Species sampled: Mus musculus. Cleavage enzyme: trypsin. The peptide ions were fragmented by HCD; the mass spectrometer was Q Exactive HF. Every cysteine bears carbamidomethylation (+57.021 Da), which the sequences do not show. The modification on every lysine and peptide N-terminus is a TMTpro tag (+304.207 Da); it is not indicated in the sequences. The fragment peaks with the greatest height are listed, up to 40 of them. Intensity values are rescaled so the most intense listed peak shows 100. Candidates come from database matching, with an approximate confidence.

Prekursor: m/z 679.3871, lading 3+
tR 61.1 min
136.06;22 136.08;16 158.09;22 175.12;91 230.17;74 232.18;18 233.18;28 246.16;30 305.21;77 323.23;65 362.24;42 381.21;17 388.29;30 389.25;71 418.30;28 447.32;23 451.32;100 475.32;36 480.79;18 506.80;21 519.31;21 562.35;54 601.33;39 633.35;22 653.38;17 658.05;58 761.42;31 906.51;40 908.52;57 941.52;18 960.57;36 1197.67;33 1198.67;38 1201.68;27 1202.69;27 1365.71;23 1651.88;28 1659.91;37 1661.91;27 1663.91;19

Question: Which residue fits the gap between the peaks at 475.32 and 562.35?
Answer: A gap of 87.03 fits serine (S), residue mass 87.03.

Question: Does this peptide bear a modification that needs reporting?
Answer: Yep: oxidation on M5.

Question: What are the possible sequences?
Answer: GISPM[Oxidation]NRPPLSDK
Estimated confidence: confident
Other candidates: none

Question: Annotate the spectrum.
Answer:
tag ion: 305.21
b1: 362.24
a2: 447.32
y1: 451.32
b2: 475.32
y6^2: 480.79
b3: 562.35
y3: 653.38
p-64^3: 658.05
y6: 960.57

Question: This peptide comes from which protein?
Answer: UAP56-interacting factor (Fyttd1, Q91Z49), residues 115 to 127.

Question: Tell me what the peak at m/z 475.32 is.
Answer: The peak at m/z 475.32 is the ion b2, which here means the first 2 residues (GI), charge 1+.

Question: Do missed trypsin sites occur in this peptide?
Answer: The peptide contains none.